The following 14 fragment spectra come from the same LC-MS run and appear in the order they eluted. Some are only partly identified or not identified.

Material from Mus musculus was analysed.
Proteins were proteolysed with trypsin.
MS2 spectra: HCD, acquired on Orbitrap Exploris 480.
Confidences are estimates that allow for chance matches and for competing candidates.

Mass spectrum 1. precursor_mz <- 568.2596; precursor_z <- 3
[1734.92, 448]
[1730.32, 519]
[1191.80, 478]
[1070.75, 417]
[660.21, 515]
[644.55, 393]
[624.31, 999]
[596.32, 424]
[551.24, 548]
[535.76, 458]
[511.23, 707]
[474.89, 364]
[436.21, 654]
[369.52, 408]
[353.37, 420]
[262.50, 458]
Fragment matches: y4 (436.21); b5 (511.23); y5 (551.24); a6 (596.32); b6 (624.31)
Top candidate: TGSHQIPTDSQDSSSR
Posterior probability: 90%
Also possible: none in contention
Calculated monoisotopic mass: 1701.7554 Da
Taxon: Mus musculus

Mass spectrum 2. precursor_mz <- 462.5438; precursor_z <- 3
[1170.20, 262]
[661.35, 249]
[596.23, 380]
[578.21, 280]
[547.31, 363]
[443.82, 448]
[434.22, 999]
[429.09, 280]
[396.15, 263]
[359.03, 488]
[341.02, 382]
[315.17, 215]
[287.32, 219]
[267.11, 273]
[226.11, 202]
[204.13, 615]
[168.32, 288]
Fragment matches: y2 (204.13); b2 (267.11); y3-H2O (315.17); b3 (396.15); y4 (434.22); y5 (547.31); b5 (596.23); y6 (661.35)
Top candidate: EHEEAENITEGK
Posterior probability: 99%
Also possible: none in contention
Calculated monoisotopic mass: 1384.6107 Da

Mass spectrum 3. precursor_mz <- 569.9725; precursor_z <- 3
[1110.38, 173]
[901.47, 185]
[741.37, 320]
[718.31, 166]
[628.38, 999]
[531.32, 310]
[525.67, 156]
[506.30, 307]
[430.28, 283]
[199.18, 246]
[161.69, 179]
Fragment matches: a2 (199.18); y4 (430.28); y5 (531.32); y6 (628.38); y14(2+) (741.37); y9 (901.47)
Top candidate: LIGHEEKDSAPTGVVR
Posterior probability: 90%
Also possible: none in contention
Calculated monoisotopic mass: 1706.8951 Da

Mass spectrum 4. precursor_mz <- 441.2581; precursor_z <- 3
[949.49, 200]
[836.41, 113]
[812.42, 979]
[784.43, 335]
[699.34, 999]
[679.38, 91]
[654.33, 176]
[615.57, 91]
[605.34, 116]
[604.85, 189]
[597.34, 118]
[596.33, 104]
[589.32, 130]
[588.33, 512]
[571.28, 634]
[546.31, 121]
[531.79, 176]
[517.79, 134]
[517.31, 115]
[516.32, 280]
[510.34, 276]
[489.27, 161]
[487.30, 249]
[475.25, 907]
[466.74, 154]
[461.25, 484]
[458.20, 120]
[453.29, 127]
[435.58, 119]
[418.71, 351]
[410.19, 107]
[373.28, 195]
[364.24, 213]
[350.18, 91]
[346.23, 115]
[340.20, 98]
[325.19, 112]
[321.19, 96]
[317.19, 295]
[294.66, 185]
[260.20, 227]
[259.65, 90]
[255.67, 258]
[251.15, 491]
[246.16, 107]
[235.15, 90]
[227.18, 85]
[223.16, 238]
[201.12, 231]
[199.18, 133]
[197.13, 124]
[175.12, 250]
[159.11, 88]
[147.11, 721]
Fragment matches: y1 (147.11); internal IH-CO (223.16); internal IH (251.15); y4(2+) (255.67); y2 (260.20); b6(2+) (350.18); internal IHI (364.24); y3 (373.28); parent-NH3(3+) (435.58); internal ARDD (458.20); b8-NH3(2+) (466.74); b8(2+) (475.25); y4 (510.34); b9(2+) (531.79); b5 (571.28); b10(2+) (588.33); y10-NH3(2+) (596.33); y10(2+) (604.85); b6 (699.34); a7 (784.43); b7 (812.42); b8 (949.49)
Top candidate: LARDDQIHILK
Posterior probability: 99%
Also possible: none in contention
Calculated monoisotopic mass: 1320.7514 Da
Taxon: Mus musculus

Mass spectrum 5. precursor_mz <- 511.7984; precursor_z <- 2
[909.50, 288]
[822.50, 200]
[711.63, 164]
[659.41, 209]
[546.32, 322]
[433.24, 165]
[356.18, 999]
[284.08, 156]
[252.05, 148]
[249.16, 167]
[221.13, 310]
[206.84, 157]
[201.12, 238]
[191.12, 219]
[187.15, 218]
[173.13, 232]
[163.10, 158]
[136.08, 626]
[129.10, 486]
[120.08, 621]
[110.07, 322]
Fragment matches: y1-H2O (129.10); imm. Y (136.08); a2 (173.13); b2 (201.12); y4 (433.24); y5 (546.32); y6 (659.41); y8 (909.50)
Top candidate: ISYLLSQAK
Posterior probability: 99%
Also possible: none in contention
Calculated monoisotopic mass: 1021.5808 Da
Taxon: Mus musculus

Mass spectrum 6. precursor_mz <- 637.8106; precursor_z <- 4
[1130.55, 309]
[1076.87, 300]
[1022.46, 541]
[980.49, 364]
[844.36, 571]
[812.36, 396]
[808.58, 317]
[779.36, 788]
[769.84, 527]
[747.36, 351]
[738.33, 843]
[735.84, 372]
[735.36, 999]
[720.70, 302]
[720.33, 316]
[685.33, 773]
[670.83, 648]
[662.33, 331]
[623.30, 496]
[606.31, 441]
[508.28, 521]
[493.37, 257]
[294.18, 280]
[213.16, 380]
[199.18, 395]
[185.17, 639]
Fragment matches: a2 (185.17); b2 (213.16); internal VPP (294.18); internal PPVVD (508.28); y10(2+) (606.31); internal PPVVDD (623.30); y11-NH3(2+) (662.33); y11(2+) (670.83); y6 (685.33); y12(2+) (735.36); y20(3+) (779.36)
Top candidate: LVPPVVDDDEEEERQIGNTEHK
Posterior probability: 60%
Also possible: none in contention

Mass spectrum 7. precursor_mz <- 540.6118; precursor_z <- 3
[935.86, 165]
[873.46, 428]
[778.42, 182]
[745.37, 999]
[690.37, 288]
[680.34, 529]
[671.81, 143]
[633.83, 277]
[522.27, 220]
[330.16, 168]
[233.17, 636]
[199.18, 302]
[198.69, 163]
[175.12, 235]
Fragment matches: y1 (175.12); a2 (233.17); y12(2+) (680.34); y6 (745.37); y7 (873.46)
Top candidate: FLEGNSVKPASWER
Posterior probability: 90%
Also possible: none in contention
Calculated monoisotopic mass: 1618.8104 Da
Taxon: Mus musculus

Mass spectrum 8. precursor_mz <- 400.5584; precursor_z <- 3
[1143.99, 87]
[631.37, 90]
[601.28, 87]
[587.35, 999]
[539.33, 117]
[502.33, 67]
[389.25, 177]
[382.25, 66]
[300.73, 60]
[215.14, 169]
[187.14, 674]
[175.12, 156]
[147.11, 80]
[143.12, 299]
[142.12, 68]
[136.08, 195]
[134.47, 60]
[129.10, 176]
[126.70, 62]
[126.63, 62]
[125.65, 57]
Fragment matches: y1 (175.12); y3 (389.25); y4 (502.33); b5 (601.28)
Top candidate: KDELDPLLTR
Posterior probability: 90%
Also possible: none in contention
Calculated monoisotopic mass: 1198.6558 Da

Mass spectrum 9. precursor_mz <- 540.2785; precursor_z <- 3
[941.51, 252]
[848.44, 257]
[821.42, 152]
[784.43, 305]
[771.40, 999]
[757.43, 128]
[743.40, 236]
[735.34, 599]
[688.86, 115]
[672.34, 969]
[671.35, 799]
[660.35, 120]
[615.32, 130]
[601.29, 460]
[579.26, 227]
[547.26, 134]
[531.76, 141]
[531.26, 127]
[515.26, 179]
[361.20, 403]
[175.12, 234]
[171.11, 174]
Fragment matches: internal AV (171.11); y1 (175.12); y5-CH4SO (515.26); y5 (579.26); b5 (601.29); y12-NH3(2+) (615.32); y7-CH4SO (671.35); b6 (672.34); y7 (735.34); b7 (771.40); y8-CH4SO (784.43); y8 (848.44); b9 (941.51)
Top candidate: TRDLDAVLGVM[+15.9949]EGAR
Posterior probability: 99%
Also possible: none in contention
Calculated monoisotopic mass: 1617.8145 Da
Taxon: Mus musculus

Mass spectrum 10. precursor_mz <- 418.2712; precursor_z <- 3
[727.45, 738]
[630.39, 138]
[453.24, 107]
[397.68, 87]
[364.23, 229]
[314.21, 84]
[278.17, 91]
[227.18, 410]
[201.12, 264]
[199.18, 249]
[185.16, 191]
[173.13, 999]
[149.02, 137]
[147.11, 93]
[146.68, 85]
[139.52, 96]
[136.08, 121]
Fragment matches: y1 (147.11); a2 (173.13); internal LL-CO (199.18); b2 (201.12); internal LL (227.18); b3 (314.21); y7(2+) (364.23); y6 (630.39); y7 (727.45)
Top candidate: SLLLVPNGALKK
Posterior probability: 90%
Also possible: none in contention
Calculated monoisotopic mass: 1251.7915 Da
Taxon: Mus musculus

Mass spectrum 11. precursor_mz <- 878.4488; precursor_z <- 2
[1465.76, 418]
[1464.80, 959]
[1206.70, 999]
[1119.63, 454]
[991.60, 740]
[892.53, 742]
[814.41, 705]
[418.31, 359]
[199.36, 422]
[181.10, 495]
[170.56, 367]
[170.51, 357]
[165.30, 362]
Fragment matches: y8 (892.53); y9 (991.60); y10 (1119.63); y11 (1206.70)
Top candidate: YQEESQVYLLGTGLR
Posterior probability: 90%
Also possible: none in contention
Calculated monoisotopic mass: 1754.8839 Da

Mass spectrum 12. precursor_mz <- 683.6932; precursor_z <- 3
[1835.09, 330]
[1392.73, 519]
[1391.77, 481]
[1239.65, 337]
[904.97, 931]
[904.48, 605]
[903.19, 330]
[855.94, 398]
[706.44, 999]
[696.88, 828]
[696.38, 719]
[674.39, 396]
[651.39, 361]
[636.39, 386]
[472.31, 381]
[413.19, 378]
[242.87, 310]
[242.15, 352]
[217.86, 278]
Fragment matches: b2 (242.15); y5 (651.39); y12(2+) (696.38); y12(2+) iso1 (696.88); y15(2+) (855.94); y16(2+) (904.48); y12 (1391.77)
Top candidate: LQPFGDPSDLKEAVTYIR
Posterior probability: 60%
Also possible: none in contention

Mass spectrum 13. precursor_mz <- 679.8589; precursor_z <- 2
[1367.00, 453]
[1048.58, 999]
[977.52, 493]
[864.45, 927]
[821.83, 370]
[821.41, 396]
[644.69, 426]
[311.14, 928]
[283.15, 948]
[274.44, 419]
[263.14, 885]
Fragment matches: a2 (283.15); b2 (311.14); y7 (864.45); y8 (977.52); y9 (1048.58)
Top candidate: YFALTEFQIAR
Posterior probability: 90%
Also possible: none in contention
Calculated monoisotopic mass: 1357.7030 Da
Taxon: Mus musculus

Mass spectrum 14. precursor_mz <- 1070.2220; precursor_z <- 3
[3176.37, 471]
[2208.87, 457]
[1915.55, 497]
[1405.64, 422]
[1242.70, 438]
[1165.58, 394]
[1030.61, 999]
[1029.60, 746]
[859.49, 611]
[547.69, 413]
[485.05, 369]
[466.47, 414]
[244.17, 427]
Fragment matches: y2 (244.17); y8 (859.49); y10 (1029.60); y12 (1242.70); b12 (1405.64)
Top candidate: IEGLTDEFEELEFLSTINVGLTSISNLPK
Posterior probability: 60%
Also possible: none in contention